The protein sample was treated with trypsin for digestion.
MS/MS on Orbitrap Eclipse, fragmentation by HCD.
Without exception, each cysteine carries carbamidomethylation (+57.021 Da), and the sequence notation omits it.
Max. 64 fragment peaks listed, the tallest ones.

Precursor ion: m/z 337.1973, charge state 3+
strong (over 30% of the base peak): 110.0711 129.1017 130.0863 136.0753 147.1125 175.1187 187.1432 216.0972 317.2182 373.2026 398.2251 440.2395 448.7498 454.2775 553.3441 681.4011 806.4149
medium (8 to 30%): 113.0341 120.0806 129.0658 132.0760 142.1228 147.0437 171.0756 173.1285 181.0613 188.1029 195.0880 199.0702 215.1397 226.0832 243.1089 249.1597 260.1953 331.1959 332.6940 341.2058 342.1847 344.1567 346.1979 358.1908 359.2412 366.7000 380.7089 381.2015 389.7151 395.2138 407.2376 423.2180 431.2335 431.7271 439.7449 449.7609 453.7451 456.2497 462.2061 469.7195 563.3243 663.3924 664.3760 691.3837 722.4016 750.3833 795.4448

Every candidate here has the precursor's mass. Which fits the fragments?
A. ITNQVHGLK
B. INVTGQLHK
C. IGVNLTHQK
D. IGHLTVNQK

Option A. Looking at matched b and y ions, we get 12 for A, 2 for B, 2 for C and 2 for D.

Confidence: 99%
Assigned peaks:
imm H	110.0711
y1-H2O	129.1017
y1-NH3	130.0863
y1	147.1125
a2	187.1432
TN-CO internal	188.1029
HG internal	195.0880
b2	215.1397
TN internal	216.0972
NQ internal	243.1089
y2	260.1953
y3	317.2182
prec-H2O³⁺	331.1959
y6-NH3²⁺	332.6940
y6²⁺	341.2058
TNQ internal	344.1567
y7-NH3²⁺	389.7151
y7²⁺	398.2251
VHGL internal	407.2376
y8-H2O²⁺	439.7449
y8-NH3²⁺	440.2395
y8²⁺	448.7498
y4	454.2775
y5	553.3441
y6-NH3	664.3760
y6	681.4011
b7	750.3833
y7	795.4448